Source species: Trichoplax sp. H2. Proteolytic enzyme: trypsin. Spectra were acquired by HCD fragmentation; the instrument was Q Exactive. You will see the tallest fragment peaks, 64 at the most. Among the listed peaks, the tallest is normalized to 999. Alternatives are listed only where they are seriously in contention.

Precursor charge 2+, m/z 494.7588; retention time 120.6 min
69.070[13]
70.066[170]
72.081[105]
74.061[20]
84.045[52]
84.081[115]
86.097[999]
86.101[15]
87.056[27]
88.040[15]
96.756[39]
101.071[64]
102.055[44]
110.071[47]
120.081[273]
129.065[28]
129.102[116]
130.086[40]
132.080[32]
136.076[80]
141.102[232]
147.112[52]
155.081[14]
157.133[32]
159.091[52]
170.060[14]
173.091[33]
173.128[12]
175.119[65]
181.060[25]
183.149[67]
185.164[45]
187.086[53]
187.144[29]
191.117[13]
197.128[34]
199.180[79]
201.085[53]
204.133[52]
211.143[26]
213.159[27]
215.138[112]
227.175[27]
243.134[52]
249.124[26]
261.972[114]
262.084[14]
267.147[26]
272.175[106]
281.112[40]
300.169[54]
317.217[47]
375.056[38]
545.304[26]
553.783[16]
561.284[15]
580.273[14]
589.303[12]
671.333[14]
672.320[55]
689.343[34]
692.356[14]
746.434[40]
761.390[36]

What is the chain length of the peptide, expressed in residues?
Length: 8 residues.

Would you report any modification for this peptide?
None.

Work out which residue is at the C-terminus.
That is lysine (K).

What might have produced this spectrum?
LWQEDLGK
Probability: 0.99

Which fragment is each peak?
86.097 = immonium L/I | 129.102 = y1-18 | 84.081 = immonium K-17 | 272.175 = a2 | 101.071 = immonium Q | 672.320 = y6-17 | 300.169 = b2 | 204.133 = y2 | 84.045 = immonium E-18 | 147.112 = y1 | 159.091 = immonium W | 317.217 = y3 | 102.055 = immonium E | 130.086 = y1-17 | 689.343 = y6 | 561.284 = y5 | 88.040 = immonium D | 671.333 = y6-18

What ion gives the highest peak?
The signal at m/z 86.097 is annotated immonium L/I: the immonium ion of leucine or isoleucine.